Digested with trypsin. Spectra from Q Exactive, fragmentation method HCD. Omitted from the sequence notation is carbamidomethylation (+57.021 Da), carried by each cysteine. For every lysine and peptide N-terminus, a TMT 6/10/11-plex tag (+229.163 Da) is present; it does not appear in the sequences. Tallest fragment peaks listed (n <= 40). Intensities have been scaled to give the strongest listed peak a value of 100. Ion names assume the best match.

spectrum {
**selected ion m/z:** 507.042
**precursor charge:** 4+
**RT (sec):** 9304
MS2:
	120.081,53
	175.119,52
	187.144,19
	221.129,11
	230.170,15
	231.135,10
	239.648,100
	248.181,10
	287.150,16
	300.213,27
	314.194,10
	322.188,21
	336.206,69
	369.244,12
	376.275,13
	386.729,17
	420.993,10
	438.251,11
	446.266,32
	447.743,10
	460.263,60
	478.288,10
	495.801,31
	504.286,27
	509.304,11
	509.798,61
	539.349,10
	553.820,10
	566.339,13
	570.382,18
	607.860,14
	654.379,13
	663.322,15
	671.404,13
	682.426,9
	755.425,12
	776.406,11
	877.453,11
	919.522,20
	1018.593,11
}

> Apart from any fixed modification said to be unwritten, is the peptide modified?
No, none to report.

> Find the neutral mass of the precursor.
It comes to 2024.139 Da, via (m/z − 1.00728) × 4.

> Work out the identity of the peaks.
y1 +R 175.119, y3 +FR 478.288, y3^2+ 239.648, y7^2+ 447.743, y8^2+ +L 504.286, y9^2+ +V 553.820, b4 671.404, b4^2+ 336.206, b5^2+ +T 386.729, b6 +F 919.522, b6^2+ 460.263, b7 +V 1018.593, b7^2+ 509.798, b8^2+ +L 566.339, y2-NH3 314.194, y3-NH3^2+ 231.135, y5-NH3 663.322, y6-NH3 776.406, y7-NH3 877.453, b3-NH3 539.349, b4-NH3 654.379, b5-NH3 755.425, b9-H2O^2+ 607.860, Imm-F 120.081, whole tag 230.170

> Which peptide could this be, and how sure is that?
RLGDTFVLTLSDFRR (confidence 0.99)

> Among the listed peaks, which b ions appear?
b4, b5, b6, b7 and b8.